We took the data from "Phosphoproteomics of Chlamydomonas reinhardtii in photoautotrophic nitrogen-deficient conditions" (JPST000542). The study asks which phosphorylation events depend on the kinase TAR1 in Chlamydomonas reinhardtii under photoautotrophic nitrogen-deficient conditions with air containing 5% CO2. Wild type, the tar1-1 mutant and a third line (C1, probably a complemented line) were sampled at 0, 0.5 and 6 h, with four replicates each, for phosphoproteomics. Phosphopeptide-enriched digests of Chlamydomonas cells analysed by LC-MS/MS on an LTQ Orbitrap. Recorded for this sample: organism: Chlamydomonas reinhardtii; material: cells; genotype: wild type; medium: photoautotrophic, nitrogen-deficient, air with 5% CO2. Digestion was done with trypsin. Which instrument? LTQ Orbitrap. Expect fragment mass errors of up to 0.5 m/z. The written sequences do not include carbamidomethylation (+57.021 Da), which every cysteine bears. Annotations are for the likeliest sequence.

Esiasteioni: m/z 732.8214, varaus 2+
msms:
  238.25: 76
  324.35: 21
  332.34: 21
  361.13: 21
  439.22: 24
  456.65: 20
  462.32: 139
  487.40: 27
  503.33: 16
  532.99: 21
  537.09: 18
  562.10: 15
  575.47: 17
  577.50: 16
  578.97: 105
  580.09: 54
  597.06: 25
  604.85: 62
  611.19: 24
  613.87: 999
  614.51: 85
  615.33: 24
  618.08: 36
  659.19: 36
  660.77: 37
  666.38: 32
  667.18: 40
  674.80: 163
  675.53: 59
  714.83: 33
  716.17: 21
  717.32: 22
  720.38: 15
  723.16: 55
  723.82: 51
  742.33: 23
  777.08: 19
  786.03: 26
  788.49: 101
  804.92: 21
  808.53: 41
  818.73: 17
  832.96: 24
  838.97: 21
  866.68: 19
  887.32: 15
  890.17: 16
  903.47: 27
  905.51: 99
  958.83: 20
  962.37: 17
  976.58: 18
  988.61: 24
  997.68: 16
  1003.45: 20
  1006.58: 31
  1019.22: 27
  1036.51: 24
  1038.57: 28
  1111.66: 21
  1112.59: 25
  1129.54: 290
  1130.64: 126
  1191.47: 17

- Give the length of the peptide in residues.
  Length: 14 residues.

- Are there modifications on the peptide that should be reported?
  Yes, specifically phosphorylation on S1.

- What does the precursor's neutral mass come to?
  From (m/z − 1.00728) × 2 we get 1463.628 Da.

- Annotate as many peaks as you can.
  b3-H3PO4 = 238.25, y3 = 361.13, y4 = 462.32, y12++ = 613.87, b6-H2O = 659.19, b7-H2O = 716.17, p-H2O++ = 723.82, y8 = 788.49, y9 = 903.47, b10-H3PO4 = 905.51, b10 = 1003.45, b11-H3PO4 = 1006.58, y11-H2O = 1111.66, y11-NH3 = 1112.59, y11 = 1129.54, y11 isotope = 1130.64

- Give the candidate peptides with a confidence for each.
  {"S(ph)APPEDGVGITGER": 0.99}